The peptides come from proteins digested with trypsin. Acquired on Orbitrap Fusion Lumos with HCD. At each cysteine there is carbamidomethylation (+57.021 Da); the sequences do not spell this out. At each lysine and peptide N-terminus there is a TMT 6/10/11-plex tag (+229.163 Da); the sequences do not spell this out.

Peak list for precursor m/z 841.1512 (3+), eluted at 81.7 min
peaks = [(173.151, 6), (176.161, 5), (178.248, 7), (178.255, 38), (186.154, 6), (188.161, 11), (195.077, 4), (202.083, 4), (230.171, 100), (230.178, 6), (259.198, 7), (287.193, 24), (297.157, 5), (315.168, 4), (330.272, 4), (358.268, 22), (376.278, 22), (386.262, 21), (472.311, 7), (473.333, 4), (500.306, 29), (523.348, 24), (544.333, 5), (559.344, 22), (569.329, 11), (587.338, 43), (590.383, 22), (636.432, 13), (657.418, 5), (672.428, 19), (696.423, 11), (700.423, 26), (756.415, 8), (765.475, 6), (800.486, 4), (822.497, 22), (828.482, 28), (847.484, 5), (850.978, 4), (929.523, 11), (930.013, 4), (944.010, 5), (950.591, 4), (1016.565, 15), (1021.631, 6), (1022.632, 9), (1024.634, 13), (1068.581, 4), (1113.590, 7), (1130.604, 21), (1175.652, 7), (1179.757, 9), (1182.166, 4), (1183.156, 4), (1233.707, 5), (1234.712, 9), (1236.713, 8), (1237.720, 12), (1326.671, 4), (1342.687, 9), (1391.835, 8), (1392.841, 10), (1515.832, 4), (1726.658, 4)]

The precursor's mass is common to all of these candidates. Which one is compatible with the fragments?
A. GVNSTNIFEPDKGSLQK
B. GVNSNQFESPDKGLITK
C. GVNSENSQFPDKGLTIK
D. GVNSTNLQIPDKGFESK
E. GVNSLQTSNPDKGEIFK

E, which is GVNSLQTSNPDKGEIFK.

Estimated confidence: 99%
Fragment matches: 376.278: y1, 523.348: y2, 636.432: y3, 765.475: y4, 822.497: y5, 1179.757: y6, 590.383: y6²⁺, 1391.835: y8, 696.423: y8²⁺, 847.484: y11²⁺, 287.193: b1, 386.262: b2, 500.306: b3, 587.338: b4, 700.423: b5, 828.482: b6, 929.523: b7, 1016.565: b8, 1130.604: b9, 1342.687: b11, 569.329: b4-H2O, 1113.590: b9-NH3, 259.198: a1, 358.268: a2, 472.311: a3, 559.344: a4, 672.428: a5, 800.486: a6, 202.083: int(NS), 297.157: int(NSL-H2O), 315.168: int(NSL), 544.333: int(KGE), 657.418: int(KGEI), 756.415: int(PDKGE), 230.171: whole tag, 1392.841: y8 M+1